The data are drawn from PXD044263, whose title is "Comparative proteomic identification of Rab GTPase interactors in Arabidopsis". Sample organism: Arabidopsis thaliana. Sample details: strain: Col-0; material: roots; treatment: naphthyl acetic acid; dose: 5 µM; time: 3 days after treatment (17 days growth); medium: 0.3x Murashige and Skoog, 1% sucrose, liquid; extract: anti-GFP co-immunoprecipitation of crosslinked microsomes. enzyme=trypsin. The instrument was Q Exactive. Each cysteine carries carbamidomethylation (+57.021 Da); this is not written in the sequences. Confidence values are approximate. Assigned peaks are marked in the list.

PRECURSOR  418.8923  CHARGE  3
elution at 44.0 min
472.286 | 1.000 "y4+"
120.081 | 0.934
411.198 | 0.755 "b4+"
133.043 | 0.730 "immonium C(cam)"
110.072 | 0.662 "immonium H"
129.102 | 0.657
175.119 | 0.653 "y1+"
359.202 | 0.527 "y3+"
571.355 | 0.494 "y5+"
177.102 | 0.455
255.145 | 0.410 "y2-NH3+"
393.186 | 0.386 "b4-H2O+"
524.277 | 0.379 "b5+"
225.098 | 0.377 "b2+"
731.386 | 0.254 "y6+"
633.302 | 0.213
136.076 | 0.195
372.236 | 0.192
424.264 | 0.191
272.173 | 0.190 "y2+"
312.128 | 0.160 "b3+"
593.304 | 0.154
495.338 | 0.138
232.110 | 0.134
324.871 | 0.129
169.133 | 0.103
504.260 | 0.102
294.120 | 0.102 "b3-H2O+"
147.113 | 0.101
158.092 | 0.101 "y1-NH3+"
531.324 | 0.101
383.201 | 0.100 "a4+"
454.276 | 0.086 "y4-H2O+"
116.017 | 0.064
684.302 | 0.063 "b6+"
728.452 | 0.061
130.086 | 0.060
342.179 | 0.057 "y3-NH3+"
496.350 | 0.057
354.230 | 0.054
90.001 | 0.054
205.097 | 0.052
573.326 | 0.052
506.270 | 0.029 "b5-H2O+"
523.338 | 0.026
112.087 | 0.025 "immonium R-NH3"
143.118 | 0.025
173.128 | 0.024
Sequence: HSSVICVLSPR [99%]
Chemical formula: C53H91N17O16S | Error: +0.0 ppm | Intensity explained: 64% | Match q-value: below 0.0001 | Observed mass: 1253.655 Da